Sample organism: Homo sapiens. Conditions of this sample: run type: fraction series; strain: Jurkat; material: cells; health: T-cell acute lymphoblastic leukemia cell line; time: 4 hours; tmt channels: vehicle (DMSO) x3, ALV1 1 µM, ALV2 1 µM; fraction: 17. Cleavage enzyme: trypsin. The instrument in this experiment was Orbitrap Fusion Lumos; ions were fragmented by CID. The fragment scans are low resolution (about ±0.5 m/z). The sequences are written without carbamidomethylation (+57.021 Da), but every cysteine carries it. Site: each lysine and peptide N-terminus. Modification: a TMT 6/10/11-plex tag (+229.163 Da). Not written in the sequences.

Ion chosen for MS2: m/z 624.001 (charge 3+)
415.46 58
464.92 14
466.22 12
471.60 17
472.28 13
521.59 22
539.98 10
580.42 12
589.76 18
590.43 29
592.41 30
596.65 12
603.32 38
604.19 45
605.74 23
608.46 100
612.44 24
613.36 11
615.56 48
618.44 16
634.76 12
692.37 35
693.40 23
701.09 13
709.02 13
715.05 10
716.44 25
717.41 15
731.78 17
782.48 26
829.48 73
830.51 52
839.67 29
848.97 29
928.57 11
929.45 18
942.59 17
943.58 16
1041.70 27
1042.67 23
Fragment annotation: y6 = 692.37, y8 +VH = 928.57, y8++ = 464.92, b5 = 603.32, b6 +I = 716.44, b8 +LL = 942.59, b9 +V = 1041.70, b10++ +H = 589.76, b15-H2O++ = 839.67, y7++ or b7++ = 415.46, b9++ or y9++ = 521.59, b7 or y7 = 829.48, b6 iso1 = 717.41, b9 iso1 = 1042.67
Peptide call: GGSGDILLVHATETDR
Estimated probability: 0.90
Modified residues: only the fixed ones; Molecular formula: C76[13C]4H133N22[15N]O28; Calculated monoisotopic mass: 1868.9795 Da; Share of listed intensity explained: 39%; Bond coverage: 5 of 15; Taxon: Homo sapiens; Observed mass: 1868.981 Da